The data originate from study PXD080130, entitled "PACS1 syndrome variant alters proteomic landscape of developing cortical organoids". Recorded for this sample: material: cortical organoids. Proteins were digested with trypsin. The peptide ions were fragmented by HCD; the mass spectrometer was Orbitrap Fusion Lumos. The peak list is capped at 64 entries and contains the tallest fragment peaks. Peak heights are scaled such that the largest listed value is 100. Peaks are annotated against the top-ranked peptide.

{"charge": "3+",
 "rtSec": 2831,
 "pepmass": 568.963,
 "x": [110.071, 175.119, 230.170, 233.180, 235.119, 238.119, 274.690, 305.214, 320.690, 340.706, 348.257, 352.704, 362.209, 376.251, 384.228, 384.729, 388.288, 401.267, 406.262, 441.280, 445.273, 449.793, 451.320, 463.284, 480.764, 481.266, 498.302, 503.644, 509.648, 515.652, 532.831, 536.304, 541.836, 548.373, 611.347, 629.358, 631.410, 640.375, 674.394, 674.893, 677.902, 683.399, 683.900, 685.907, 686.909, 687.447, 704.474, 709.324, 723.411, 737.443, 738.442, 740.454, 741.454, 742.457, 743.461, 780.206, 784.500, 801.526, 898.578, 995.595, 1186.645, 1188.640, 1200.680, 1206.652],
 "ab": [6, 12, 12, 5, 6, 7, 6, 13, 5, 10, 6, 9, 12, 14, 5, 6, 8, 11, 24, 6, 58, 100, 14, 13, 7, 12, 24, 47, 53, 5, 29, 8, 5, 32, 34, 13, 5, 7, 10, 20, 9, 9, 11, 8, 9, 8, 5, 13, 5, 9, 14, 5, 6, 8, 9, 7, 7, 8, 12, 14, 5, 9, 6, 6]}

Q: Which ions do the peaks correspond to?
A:
mz,ion
175.119,y1
305.214,tag ion
348.257,a1
376.251,b1
401.267,y4 2+
441.280,y5-NH3 2+
445.273,b2-H3PO4
449.793,y5 2+
532.831,y7-H3PO4 2+
536.304,p-H3PO4 3+
687.447,y3-NH3
704.474,y3
709.324,b4-H3PO4
784.500,y4-NH3
801.526,y4
898.578,y5

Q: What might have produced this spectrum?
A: (+304.21)-AS(+79.97)PS(+79.97)PPPK(+304.21)R - 0.99